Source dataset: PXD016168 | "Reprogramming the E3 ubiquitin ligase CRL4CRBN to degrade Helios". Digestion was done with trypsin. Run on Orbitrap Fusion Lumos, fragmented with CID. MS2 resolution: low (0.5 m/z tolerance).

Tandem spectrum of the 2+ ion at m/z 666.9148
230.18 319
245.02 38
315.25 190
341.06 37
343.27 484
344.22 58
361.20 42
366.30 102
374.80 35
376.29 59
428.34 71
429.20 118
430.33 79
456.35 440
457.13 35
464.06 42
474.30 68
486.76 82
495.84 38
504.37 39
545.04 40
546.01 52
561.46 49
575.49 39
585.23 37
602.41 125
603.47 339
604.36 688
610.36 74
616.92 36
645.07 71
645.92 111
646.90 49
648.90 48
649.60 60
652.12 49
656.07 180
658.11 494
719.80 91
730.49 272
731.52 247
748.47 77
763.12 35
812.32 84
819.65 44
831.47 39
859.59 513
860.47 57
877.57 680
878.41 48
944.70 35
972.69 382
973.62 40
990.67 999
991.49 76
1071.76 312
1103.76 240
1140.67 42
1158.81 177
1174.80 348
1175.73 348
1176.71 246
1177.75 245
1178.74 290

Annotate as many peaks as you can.
mz,ion
361.20,y3
474.30,y4
602.41,y5
730.49,y6
877.57,y7
990.67,y8
495.84,y8^2+
343.27,b1
456.35,b2
603.47,b3
859.59,b5
972.69,b6
1071.76,b7
1158.81,b8
1140.67,b8-H2O
315.25,a1
428.34,a2
575.49,a3
944.70,a6
658.11,parent-H2O^2+
878.41,y7 isotope
991.49,y8 isotope

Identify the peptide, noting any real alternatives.
(+229.16)-LLFQQLVSR
Estimated confidence: very high
Could also be: nothing close

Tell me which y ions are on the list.
y3, y4, y5, y6, y7 and y8.